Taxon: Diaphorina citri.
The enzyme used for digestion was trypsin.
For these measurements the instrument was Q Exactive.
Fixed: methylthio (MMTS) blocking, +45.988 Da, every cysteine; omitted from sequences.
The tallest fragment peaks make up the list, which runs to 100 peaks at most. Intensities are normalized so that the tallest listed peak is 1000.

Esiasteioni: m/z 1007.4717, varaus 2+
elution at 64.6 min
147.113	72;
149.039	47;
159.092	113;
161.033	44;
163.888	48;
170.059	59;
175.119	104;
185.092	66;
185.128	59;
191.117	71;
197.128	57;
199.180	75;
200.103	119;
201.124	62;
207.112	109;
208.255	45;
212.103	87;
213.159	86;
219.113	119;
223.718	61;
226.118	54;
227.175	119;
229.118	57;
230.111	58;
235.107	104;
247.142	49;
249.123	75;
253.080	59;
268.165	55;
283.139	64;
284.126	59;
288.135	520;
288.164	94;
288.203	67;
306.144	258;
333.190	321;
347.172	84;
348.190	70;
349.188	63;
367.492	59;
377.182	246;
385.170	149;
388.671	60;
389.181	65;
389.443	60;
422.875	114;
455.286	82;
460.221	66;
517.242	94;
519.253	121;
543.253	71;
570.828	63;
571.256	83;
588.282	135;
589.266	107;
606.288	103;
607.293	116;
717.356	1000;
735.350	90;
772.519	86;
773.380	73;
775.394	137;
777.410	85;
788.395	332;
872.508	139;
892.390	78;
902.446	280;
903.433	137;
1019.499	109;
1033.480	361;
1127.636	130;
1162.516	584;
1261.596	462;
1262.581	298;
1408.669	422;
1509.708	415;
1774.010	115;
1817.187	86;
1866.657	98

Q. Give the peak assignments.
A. y1+ = 147.113, y2+ = 333.190, y4+ = 519.253, y6+ = 717.356, y7+ = 788.395, y8+ = 902.446, y9+ = 1033.480, y9++ = 517.242, y10+ = 1162.516, y11+ = 1261.596, y12+ = 1408.669, y13+ = 1509.708, b3+ = 306.144, b4+ = 377.182, b6+ = 606.288, b3-H2O+ = 288.135, b6-H2O+ = 588.282, b6-NH3+ = 589.266, b7-H2O+ = 735.350, a4+ = 349.188, FA-CO internal = 191.117, AQ internal = 200.103, VE-CO internal = 201.124, SF-CO internal = 207.112, QT-H2O internal = 212.103, FA internal = 219.113, VE internal = 229.118, QT internal = 230.111, SF internal = 235.107, FV internal = 247.142, TF internal = 249.123, NAP internal = 283.139, FAQ internal = 347.172, TFV internal = 348.190, PTGE internal = 385.170, imm. W = 159.092

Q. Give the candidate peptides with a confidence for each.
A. ASFAQTFVEMNAPTGEWK [99%]

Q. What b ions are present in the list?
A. b3, b4 and b6.

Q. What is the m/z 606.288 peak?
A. For m/z 606.288, the assignment is b6+: the first 6 residues (ASFAQT), charge 1+.

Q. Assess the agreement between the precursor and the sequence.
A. That is an error of -0.7 ppm, since the calculated m/z is 1007.4724.

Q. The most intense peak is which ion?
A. m/z 717.356 represents y6+, namely the last 6 residues (PTGEWK), charge 1+.